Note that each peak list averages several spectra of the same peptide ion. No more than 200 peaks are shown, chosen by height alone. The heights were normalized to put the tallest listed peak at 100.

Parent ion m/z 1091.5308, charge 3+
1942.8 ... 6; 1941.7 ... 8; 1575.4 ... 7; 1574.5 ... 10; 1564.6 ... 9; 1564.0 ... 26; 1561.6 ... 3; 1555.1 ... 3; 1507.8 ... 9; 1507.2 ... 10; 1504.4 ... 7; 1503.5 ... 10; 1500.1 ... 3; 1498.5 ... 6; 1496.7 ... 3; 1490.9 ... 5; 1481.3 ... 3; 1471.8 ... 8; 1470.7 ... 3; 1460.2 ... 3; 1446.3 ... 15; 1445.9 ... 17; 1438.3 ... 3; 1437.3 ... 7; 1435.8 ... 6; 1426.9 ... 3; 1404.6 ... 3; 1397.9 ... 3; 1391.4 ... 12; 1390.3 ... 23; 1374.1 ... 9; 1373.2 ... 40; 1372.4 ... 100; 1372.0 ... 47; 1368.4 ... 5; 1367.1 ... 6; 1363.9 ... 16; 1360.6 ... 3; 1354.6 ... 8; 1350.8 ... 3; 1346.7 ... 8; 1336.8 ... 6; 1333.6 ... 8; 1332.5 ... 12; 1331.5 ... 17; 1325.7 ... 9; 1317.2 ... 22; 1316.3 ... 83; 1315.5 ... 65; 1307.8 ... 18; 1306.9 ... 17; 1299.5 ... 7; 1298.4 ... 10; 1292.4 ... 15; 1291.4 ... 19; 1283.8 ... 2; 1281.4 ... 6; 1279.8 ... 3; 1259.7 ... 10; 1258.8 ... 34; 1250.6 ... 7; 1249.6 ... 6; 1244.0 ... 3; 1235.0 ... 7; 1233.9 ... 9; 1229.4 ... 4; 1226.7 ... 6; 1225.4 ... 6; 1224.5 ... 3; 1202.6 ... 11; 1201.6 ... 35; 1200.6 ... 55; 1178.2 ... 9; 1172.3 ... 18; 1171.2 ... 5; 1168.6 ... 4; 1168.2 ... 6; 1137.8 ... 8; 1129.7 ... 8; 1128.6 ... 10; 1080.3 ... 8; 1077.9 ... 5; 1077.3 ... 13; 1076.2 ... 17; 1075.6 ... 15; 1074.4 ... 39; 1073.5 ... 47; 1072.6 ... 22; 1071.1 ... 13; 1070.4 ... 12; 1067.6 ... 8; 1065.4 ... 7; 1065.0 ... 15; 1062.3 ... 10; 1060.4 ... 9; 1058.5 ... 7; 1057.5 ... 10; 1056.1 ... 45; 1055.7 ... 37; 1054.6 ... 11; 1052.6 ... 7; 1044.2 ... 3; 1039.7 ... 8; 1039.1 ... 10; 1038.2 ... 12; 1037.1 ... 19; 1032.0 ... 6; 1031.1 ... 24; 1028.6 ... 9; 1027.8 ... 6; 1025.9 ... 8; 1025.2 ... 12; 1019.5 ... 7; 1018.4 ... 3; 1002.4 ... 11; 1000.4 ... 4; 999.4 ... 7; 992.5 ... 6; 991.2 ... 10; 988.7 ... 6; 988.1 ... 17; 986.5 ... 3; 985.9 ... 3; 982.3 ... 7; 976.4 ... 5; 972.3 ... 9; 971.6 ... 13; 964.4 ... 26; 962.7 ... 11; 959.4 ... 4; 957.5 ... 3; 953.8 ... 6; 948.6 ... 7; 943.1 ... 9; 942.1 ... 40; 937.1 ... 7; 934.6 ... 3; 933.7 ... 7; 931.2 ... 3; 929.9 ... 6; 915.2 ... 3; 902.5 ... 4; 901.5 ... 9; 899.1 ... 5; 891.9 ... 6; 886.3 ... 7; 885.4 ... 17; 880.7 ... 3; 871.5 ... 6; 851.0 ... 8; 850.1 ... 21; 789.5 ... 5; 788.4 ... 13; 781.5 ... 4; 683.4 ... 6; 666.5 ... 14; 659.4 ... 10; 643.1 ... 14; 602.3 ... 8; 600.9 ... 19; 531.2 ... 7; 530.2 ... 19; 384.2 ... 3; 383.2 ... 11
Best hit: Q[Gln->pyro-Glu]AEAFLNNQEYVLAHTEMPTTLEGAEAAIK
Estimated probability: 99%
Modified residues: cyclisation to pyroglutamate on Q1; Calculated mass: 3271.5707 Da; Matched intensity: 42%; Residues whose order the peaks leave open: N8-Q9, T16-E17, P19-T20, A25-A27
Marked peaks: 383.2 b_4, 530.2 b_5, 600.9 y_12^2+, 602.3 y_6, 643.1 b_6, 659.4 y_7, 666.5 y_13^2+, 781.5 y_15^2+, 788.4 y_8, 789.5 y_8 isotope, 850.1 y_16^2+, 885.4 y_17^2+, 901.5 y_9, 902.5 y_9 isotope, 942.1 y_18^2+, 964.4 y_26^3+, 971.6 b_17^2+, 988.1 y_27^3+, 999.4 b_9, 1000.4 b_9 isotope, 1002.4 y_10, 1031.1 y_28^3+, 1037.1 b_18^2+, 1054.6 y_29^3+, 1073.5 y_20^2+, 1128.6 b_10 or y_21-H2O^2+, 1200.6 y_12, 1258.8 y_23^2+, 1291.4 b_11, 1292.4 b_11 isotope, 1307.8 b_23^2+, 1315.5 y_24^2+, 1331.5 y_13, 1332.5 y_13 isotope, 1372.4 y_25^2+, 1445.9 y_26^2+, 1471.8 b_27^2+, 1481.3 y_27^2+, 1503.5 b_13, 1504.4 b_13 isotope, 1507.2 b_28^2+, 1561.6 y_15, 1564.0 b_29^2+, 1574.5 b_14, 1575.4 b_14 isotope, 1941.7 b_17, 1942.8 b_17 isotope

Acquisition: The sample comes from Rattus norvegicus. Fragmentation mode: CID. MS2 resolution: low (0.5 m/z tolerance).